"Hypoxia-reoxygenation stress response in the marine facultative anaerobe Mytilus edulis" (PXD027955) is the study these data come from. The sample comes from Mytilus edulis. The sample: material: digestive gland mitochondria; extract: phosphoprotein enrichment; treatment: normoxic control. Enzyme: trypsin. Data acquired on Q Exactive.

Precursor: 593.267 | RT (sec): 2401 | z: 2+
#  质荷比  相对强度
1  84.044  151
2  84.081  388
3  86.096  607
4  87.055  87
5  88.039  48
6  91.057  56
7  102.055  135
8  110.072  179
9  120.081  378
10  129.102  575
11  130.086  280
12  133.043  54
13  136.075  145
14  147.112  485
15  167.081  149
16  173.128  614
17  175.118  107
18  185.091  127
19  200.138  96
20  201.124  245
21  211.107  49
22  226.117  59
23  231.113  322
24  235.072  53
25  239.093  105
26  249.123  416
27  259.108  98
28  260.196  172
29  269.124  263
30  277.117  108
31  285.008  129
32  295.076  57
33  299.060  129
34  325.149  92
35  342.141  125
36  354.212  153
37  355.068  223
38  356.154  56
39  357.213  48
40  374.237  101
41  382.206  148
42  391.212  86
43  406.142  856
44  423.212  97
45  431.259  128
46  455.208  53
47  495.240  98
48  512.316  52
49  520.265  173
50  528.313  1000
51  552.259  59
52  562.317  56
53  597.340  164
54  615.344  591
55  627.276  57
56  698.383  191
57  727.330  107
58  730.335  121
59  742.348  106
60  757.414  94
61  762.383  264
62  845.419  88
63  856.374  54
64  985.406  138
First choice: SLEETMSSSSK, probability 0.99
Calculated mass: 1184.5231 Da; Cleavages seen: 5 of 10
Ions assigned: a2 (173.128); L/I immonium (86.096); y1-H2O (129.102); y1 (147.112); K-NH3 immonium (84.081); y1-NH3 (130.086); b2 (201.124); E-H2O immonium (84.044); y9 (985.406); E immonium (102.055); y7 (727.330); y5 (495.240); y8 (856.374)